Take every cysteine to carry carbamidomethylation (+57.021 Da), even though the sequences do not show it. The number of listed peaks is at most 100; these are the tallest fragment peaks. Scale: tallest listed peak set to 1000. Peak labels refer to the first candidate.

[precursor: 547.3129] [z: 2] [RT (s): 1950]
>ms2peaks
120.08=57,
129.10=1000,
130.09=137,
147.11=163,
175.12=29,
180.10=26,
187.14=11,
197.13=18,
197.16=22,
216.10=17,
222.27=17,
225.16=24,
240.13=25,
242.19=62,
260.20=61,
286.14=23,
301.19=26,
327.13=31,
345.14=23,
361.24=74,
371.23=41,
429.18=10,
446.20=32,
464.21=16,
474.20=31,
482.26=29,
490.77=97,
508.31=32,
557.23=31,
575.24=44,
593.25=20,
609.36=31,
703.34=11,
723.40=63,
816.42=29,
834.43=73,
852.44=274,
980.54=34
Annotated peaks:
147.11: y_1
260.20: y_2
361.24: y_3
508.31: y_4
609.36: y_5
723.40: y_6
852.44: y_7
980.54: y_8
490.77: y_8 2+
242.19: b_2
371.23: b_3
834.43: b_7
129.10: y_1-H2O
130.09: y_1-NH3
482.26: y_8-NH3 2+
225.16: b_2-NH3
816.42: b_7-H2O
216.10: int(NT)
327.13: int(ENT-H2O)
345.14: int(ENT)
464.21: int(NTFT)
120.08: Imm-F
Possible sequences: {"LKENTFTIK": "almost certain, 99%"}
Modifications: none | Chemical formula: C50H84N12O15 | Theoretical neutral mass: 1092.6179 Da | Explained intensity: 86% | Bond coverage: 8 of 8 | Observed mass: 1092.611 Da | Order not fixed by the main ion series: none

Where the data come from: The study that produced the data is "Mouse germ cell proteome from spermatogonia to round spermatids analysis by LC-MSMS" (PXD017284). The origin of the sample is Mus musculus. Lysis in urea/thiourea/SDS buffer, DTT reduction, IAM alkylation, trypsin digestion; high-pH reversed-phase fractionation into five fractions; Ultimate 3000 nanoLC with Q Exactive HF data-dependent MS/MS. Sample conditions: material: male germ cells; fraction: fraction 4. Protein cleavage by trypsin. Spectra were acquired by HCD fragmentation; the instrument was Q Exactive HF.